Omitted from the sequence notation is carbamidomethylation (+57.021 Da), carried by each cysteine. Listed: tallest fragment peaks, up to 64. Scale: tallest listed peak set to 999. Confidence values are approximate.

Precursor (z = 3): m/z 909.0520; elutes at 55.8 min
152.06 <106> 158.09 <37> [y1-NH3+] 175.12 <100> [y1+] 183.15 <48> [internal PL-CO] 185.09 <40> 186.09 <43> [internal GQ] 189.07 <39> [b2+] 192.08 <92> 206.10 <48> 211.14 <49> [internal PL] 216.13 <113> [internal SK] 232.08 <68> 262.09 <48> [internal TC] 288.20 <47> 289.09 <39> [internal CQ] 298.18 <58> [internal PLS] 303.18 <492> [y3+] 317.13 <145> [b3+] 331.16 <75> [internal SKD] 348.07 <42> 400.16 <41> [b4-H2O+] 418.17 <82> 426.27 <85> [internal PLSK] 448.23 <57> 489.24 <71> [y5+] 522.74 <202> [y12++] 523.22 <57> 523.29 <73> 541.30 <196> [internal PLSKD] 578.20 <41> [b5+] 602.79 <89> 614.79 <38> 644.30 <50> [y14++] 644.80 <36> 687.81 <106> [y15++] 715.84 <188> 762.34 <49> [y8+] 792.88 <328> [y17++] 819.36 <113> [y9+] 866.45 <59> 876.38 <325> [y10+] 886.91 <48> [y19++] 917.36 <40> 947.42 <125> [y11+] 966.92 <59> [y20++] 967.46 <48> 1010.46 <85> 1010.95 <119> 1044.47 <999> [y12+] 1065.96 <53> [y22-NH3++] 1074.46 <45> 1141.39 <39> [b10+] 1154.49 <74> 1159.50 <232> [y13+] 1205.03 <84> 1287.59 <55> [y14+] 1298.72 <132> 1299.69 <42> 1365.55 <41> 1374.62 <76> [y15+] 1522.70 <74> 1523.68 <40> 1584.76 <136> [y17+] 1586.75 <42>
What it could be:
1. MGQTCQSCGMPLSKDPAGGGSEADGAR - 99%
Formula: C105H173N35O42S4; Monoisotopic mass: 2724.1360 Da; Matched intensity: 70%; Protein: Putative zinc ribbon domain-containing protein (SPO0961, Q5LUU1); Observed mass: 2724.134 Da

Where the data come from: The study covers Alteromonas macleodii and Ruegeria pomeroyi DSS-3. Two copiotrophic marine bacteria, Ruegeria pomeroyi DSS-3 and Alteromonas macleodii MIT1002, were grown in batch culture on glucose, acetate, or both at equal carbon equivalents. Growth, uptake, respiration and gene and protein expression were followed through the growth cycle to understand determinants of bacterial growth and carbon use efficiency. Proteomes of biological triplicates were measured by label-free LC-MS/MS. Sample details: strain: DSS-3; material: cells; medium: glucose + acetate. Digestion enzyme: trypsin. The instrument used was Orbitrap Fusion.